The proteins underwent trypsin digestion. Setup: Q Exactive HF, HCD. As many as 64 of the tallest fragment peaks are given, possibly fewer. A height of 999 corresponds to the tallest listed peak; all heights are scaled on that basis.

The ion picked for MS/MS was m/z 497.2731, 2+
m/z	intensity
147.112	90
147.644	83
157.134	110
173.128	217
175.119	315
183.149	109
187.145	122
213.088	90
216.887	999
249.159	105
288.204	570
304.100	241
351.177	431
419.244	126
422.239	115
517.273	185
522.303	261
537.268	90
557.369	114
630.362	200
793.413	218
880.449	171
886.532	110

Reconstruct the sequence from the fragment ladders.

With m/z 497.2731 and charge 2+, the precursor has a neutral mass of 992.532 Da.

Reading from the C-terminal end, the y series starts at water plus a proton (19.018):
y1 175.119: +156.101 = R
y2 288.204: +113.085 = L/I
y4 517.273: +229.069 = a gap, perhaps D + N
y5 630.362: +113.089 = L/I
y6 793.413: +163.051 = Y
y7 880.449: +87.036 = S
What remains between the final y ion and the whole peptide (MH+)? 113.09 = L/I

Together the steps give LSYL<229.069>LR, with each open stretch written as its mass. Leu and Ile weigh the same, so both are written L.

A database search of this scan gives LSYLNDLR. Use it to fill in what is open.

229.069 Da is ND, whose residues add up to 229.070.
Peptide mass: 992.529 Da (calculated).

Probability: 99%
Peaks accounted for:
173.128,a2
175.119,y1
288.204,y2
517.273,y4
630.362,y5
793.413,y6
880.449,y7